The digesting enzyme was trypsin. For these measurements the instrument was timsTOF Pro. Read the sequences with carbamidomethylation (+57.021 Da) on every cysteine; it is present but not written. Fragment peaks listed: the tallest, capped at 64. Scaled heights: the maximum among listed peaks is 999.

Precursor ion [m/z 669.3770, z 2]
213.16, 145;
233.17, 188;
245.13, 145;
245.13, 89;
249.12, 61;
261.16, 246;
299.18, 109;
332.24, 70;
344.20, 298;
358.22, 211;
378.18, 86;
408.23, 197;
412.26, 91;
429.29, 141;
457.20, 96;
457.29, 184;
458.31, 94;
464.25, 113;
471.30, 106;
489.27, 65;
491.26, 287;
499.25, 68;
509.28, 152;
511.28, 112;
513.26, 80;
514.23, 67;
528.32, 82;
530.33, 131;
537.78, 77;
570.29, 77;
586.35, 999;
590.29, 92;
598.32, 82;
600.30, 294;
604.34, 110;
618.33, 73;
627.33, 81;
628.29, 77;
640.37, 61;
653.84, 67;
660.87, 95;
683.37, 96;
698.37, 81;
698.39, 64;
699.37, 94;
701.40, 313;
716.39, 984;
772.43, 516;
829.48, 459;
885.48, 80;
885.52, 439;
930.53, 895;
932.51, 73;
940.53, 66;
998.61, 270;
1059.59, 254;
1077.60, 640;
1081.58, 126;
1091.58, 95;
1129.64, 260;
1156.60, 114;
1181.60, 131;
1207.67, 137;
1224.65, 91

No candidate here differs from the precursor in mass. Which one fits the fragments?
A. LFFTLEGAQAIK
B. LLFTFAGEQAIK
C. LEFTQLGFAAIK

Final answer: A, LFFTLEGAQAIK.

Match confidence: near certain
Explained peaks: 233.17 a2, 249.12 FT internal, 261.16 b2, 408.23 b3, 491.26 b4-H2O, 509.28 b4, 530.33 y5, 604.34 b5-H2O, 660.87 prec-NH3++, 698.39 y7-H2O, 699.37 y7-NH3, 716.39 y7, 829.48 y8, 930.53 y9, 1059.59 y10-H2O, 1077.60 y10, 1224.65 y11